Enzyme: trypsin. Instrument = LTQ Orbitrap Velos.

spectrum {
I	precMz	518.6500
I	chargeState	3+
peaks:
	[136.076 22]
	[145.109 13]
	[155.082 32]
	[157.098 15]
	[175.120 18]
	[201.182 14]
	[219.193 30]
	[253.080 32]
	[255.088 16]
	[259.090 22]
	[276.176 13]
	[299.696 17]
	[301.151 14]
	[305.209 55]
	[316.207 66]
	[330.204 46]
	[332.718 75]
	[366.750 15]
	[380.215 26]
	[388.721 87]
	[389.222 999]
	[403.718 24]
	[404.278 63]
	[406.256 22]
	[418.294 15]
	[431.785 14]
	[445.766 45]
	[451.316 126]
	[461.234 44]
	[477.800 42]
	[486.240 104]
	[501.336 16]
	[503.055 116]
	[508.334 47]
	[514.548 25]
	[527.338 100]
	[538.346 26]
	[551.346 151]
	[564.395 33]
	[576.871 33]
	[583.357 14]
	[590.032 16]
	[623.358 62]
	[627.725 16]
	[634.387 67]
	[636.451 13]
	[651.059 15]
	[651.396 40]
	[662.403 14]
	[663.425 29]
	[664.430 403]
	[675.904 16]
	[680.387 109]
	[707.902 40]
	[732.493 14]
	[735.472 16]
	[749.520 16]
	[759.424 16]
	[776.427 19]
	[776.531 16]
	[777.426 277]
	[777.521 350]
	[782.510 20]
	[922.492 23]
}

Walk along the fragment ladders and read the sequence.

The precursor sits at m/z 518.6500 with charge 3+, so the neutral mass is 1552.928 Da.

y ladder, starting at 19.018 for water plus a proton, read from the C-terminus:
y1 451.316: +432.298 = K(+304.21)
y2 508.334: +57.018 = G
y3 623.358: +115.024 = D
y4 680.387: +57.029 = G
y5 777.426: +97.039 = P
From the final y ion to the whole peptide (MH+): 776.51 = an unresolved gap

b ladder, starting at 1.007 for a proton, read from the N-terminus:
b1 404.278: +403.271 = V with the terminal +304.21
b2 551.346: +147.068 = F
b3 664.430: +113.084 = L/I
b4 777.521: +113.091 = L/I

The matched sequence, [iTRAQ8plex]-VFLLPGDGK[iTRAQ8plex], has a theoretical mass of 1552.944 Da. The masses do not tell L from I, so that choice is not read from the ladders.

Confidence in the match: 90%
Marked peaks: 155.082 (int(PG)), 305.209 (cleaved tag), 380.215 (y5-H2O++), 389.222 (y5++), 404.278 (b1), 445.766 (y6++), 451.316 (y1), 508.334 (y2), 551.346 (b2), 623.358 (y3), 636.451 (a3), 664.430 (b3), 680.387 (y4), 749.520 (a4), 759.424 (y5-H2O), 777.426 (y5), 777.521 (b4)